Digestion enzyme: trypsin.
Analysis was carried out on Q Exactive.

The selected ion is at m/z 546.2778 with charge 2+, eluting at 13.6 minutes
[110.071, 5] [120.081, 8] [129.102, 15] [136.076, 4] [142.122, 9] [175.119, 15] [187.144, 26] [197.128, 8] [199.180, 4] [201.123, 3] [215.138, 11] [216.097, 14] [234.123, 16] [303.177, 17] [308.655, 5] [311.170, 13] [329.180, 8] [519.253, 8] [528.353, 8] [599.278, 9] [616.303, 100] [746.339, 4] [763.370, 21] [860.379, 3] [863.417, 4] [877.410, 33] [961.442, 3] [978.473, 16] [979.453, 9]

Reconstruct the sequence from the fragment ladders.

The precursor ion at m/z 546.2778 carries charge 2+, so its neutral mass is 1090.541 Da.

Starting from water plus a proton (19.018), the y series reads from the C-terminus:
y1 175.119: +156.101 = R
y2 303.177: +128.058 = Q
y4 519.253: +216.076 = a gap that fits C + L/I, or D + T, or E + S (order open)
y5 616.303: +97.050 = P
y6 763.370: +147.067 = F
y7 877.410: +114.040 = N
y8 978.473: +101.063 = T
Mass difference, last y ion to MH+: 113.08 = L/I

b series, N-terminal end first, starting from the mass of a proton (1.007):
b2 215.138: +214.131 = a gap that fits L/I + T (order open)
b3 329.180: +114.042 = N

What the steps support is LTNFP[216.076 Da]QR; they leave the rest open. Each L may be isoleucine.

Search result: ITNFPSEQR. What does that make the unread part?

216.076: SE, 216.075 by calculation
The peptide's calculated mass is 1090.541 Da.

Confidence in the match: almost certain
Assigned peaks: [(616.30, "y5"), (877.41, "y7"), (187.14, "a2"), (763.37, "y6"), (303.18, "y2"), (978.47, "y8"), (175.12, "y1"), (216.10, "int(TN)"), (311.17, "b3-H2O"), (215.14, "b2"), (599.28, "y5-NH3"), (197.13, "b2-H2O"), (120.08, "Imm-F"), (519.25, "y4"), (329.18, "b3"), (308.66, "y5 2+"), (746.34, "y6-NH3"), (860.38, "y7-NH3"), (961.44, "y8-NH3")]